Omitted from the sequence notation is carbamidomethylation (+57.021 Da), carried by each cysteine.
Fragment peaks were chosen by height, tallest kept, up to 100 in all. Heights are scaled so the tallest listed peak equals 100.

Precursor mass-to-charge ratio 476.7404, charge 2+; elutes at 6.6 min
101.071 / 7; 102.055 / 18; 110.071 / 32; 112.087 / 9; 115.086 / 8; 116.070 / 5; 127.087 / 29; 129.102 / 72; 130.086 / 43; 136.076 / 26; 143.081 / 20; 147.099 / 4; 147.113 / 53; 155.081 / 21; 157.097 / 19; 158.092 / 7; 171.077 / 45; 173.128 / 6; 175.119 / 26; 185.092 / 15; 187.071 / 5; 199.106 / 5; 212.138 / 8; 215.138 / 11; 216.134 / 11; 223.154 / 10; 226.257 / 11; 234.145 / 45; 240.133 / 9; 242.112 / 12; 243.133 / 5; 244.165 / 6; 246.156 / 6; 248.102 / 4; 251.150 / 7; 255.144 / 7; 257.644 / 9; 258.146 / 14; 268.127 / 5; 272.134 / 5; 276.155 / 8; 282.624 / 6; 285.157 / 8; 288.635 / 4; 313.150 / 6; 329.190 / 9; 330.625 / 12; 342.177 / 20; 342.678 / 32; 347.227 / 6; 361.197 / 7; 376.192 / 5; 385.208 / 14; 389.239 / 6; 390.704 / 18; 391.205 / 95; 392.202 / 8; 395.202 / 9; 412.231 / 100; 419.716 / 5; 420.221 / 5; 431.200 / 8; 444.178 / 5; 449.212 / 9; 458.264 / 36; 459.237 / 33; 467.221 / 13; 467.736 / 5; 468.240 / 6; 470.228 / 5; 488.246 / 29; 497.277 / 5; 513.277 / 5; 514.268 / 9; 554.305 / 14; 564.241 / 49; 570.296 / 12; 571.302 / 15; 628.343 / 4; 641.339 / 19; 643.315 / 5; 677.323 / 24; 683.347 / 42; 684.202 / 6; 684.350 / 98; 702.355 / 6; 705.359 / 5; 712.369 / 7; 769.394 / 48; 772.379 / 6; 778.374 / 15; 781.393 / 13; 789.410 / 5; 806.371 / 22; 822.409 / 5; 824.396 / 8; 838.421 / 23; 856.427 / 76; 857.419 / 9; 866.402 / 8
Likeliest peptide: YERN(+0.98)IEK (confidence 95%)
Mods: deamidation on N4
Elemental formula: C41H65N11O15
Calculated monoisotopic mass: 951.4662 Da
Mass error: +0.1 ppm
Share of listed intensity explained: 23%
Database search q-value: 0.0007
Organism: Homo sapiens
Precursor neutral mass: 951.466 Da
Residues whose order the peaks leave open: E2-R3
Identified fragments: 129.102 = y1-18, 147.113 = y1, 564.241 = b4, 130.086 = y1-17, 136.076 = imm. Y, 677.323 = b5, 806.371 = b6, 102.055 = imm. E, 778.374 = a6, 258.146 = y2-18, 449.212 = b3, 112.087 = imm. R-17, 395.202 = y6^2+, 276.155 = y2, 431.200 = b3-18, 389.239 = y3, 282.624 = b4^2+, 772.379 = y6-17, 789.410 = y6, 467.736 = precursor-18^2+

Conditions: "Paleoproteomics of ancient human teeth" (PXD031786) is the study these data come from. The biological source of the sample is Homo sapiens. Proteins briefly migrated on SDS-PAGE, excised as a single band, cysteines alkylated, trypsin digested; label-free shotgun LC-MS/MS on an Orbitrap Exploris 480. Cleaved with trypsin. MS instrument: Orbitrap Exploris 480.